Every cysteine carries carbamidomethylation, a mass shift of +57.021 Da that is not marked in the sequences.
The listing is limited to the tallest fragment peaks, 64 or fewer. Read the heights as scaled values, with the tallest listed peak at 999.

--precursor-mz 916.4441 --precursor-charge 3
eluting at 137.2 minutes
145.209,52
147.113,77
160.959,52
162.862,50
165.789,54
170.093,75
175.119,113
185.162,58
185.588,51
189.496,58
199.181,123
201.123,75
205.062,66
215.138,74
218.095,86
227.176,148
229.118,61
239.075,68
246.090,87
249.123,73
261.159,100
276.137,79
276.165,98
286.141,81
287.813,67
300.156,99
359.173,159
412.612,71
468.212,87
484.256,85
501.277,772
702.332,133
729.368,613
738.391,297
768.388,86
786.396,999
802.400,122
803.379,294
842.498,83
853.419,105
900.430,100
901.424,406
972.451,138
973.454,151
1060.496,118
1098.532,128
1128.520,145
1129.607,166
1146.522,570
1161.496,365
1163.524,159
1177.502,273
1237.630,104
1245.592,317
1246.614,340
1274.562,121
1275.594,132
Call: NMITGAAQM[Oxidation]DGAILVVSSADGPMPQTR [highly likely, 85%]
Elemental formula: C113H191N33O40S3 | Share of listed intensity explained: 56% | Bonds covered: 12 of 26 | From protein: Elongation factor Tu (tuf, Q6MJ00) | Taxon: Bdellovibrio bacteriovorus | Measured neutral mass: 2746.310 Da
Ions assigned:
y1+	175.119
y2+	276.165
y4+	501.277
y6+	729.368
y7+	786.396
y8+	901.424
y9+	972.451
y11+	1146.522
y12+	1245.592
b2+	246.090
b3+	359.173
b12+	1177.502
y4-NH3+	484.256
y7-H2O+	768.388
y11-H2O+	1128.520
a2+	218.095
int. IL-CO	199.181
int. IT	215.138
int. IL	227.176
y9+ isotope	973.454

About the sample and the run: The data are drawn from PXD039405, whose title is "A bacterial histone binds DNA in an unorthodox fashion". The enzyme used for digestion was trypsin. Ion dissociation was performed by HCD.